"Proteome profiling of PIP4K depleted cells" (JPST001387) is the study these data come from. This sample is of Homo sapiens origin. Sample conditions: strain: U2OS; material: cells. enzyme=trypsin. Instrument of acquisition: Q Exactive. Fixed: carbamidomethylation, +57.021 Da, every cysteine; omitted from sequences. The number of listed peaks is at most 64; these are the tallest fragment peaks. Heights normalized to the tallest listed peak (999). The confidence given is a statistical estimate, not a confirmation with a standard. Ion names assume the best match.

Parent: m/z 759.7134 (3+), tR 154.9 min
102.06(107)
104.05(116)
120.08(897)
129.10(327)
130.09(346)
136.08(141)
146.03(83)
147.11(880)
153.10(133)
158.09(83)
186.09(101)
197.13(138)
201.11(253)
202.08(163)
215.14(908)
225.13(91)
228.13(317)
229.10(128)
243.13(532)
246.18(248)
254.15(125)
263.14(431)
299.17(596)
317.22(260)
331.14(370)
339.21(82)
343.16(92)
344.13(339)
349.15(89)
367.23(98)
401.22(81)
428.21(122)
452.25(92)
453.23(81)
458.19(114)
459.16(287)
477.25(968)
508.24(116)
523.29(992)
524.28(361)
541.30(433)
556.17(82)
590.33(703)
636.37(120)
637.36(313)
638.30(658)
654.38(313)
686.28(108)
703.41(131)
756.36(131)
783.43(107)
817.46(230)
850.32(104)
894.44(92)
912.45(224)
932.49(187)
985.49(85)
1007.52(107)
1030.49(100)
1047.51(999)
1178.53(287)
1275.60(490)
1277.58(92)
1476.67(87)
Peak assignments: 147.11 -> y(1), 246.18 -> y(2), 317.22 -> y(3), 477.25 -> y(4), 590.33 -> y(5), 703.41 -> y(6), 817.46 -> y(7), 932.49 -> y(8), 1047.51 -> y(9), 1275.60 -> y(11), 638.30 -> y(11)++, 1476.67 -> y(13), 243.13 -> b(2), 541.30 -> b(5), 654.38 -> b(6), 129.10 -> y(1)-H2O, 130.09 -> y(1)-NH3, 1030.49 -> y(9)-NH3, 225.13 -> b(2)-H2O, 452.25 -> b(4)-H2O, 453.23 -> b(4)-NH3, 523.29 -> b(5)-H2O, 636.37 -> b(6)-H2O, 637.36 -> b(6)-NH3, 985.49 -> b(9)-NH3, 102.06 -> a(1), 215.14 -> a(2), 158.09 -> int(NA-CO), 186.09 -> int(NA), 201.11 -> int(PM-CO), 228.13 -> int(LN), 229.10 -> int(PM), 299.17 -> int(LNA), 331.14 -> int(CAV), 343.16 -> int(DNL), 344.13 -> int(PMD), 349.15 -> int(FSN), 458.19 -> int(DDNL), 459.16 -> int(PMDD), 686.28 -> int(PMDDNL), 104.05 -> imm M, 120.08 -> imm F
Rank 1: ELLNALFSNPMDDNLICAVK
Confidence in the match: 0.99
Runners-up: none
Elemental formula: C99H161N25O32S2; Calculated monoisotopic mass: 2276.1181 Da; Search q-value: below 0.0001; Measured neutral mass: 2276.118 Da